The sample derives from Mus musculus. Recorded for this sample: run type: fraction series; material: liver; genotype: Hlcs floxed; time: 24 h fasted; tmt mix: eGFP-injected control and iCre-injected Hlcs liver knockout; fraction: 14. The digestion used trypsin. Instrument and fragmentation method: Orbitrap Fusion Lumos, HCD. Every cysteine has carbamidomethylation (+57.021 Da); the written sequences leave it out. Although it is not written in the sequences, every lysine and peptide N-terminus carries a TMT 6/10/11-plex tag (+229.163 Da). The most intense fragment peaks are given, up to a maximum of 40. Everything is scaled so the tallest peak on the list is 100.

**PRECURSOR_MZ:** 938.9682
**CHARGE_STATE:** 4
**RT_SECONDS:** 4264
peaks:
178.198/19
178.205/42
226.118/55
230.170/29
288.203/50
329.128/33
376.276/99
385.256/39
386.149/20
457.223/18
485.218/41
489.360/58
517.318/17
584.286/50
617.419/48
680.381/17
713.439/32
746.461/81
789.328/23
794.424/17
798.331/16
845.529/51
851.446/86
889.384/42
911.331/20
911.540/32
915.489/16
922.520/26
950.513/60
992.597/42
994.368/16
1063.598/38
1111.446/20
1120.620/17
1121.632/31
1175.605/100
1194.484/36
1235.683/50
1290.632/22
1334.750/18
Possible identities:
* TVSYNGVLGPECGTEDINLTLDPYSENSIPLR: 0.90
Modified residues: only the fixed ones
Calculated mass: 3751.8454 Da
Mass error: -0.4 ppm
Matched intensity: 35%
Precursor neutral mass: 3751.844 Da
Marked peaks: y2+ = 288.203 | y3+ = 385.256 | y8+ = 915.489 | y10+ = 1175.605 | y11+ = 1290.632 | b3+ = 517.318 | b4+ = 680.381 | b5+ = 794.424 | b6+ = 851.446 | b7+ = 950.513 | b8+ = 1063.598 | b9+ = 1120.620 | a7+ = 922.520 | tag ion = 230.170